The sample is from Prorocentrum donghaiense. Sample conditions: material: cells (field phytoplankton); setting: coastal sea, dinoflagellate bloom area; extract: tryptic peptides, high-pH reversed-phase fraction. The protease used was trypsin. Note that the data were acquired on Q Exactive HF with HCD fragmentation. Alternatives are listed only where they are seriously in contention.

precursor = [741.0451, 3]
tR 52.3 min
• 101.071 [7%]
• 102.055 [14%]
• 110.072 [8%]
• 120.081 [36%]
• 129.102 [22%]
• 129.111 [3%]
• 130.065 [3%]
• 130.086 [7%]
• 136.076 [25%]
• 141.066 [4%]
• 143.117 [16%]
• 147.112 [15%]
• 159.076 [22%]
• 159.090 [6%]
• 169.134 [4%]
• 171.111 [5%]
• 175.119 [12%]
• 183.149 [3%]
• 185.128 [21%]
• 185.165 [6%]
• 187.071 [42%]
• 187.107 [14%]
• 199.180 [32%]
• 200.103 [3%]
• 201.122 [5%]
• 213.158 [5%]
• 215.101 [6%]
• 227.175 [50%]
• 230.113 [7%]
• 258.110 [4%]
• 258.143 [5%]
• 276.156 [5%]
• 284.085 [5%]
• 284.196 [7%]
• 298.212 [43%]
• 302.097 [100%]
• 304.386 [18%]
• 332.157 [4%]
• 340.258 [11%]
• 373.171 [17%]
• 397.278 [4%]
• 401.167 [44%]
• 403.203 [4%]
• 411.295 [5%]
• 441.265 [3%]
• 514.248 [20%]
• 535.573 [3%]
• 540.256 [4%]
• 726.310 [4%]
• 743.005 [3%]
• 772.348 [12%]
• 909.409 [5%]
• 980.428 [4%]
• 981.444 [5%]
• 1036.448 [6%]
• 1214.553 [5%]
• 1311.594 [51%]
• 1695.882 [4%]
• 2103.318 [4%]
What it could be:
  DADVIILAVPSFAHGEYFEK (99%)
Elemental formula: C104H153N23O31
Mass error: +1.4 ppm
Intensity explained: 85%
Cleavages seen: 10 of 19
Precursor neutral mass: 2220.113 Da
Order not fixed by the main ion series: D1-A2, I6-V9, S11-A13, G15-F18
Peaks accounted for: 302.097 b3; 1311.594 y11; 227.175 internal II; 401.167 b4; 298.212 internal ILA; 187.071 b2; 120.081 immonium F; 199.180 internal II-CO; 136.076 immonium Y; 129.102 y1-H2O; 159.076 a2; 185.128 internal LA; 514.248 b5; 373.171 a4; 143.117 internal AV-CO; 147.112 y1; 187.107 internal DV-CO; 102.055 immonium E; 772.348 y6; 340.258 internal IIL; 110.072 immonium H; 284.196 internal LAV; 130.086 y1-NH3; 185.165 internal VI-CO; 215.101 internal DV; 909.409 y7; 1214.553 y10; 213.158 internal VI; 276.156 y2; 258.143 y2-H2O; 411.295 internal IILA; 284.085 b3-H2O; 171.111 internal AV; 397.278 internal ILAV; 332.157 internal PSF; 540.256 internal PSFAH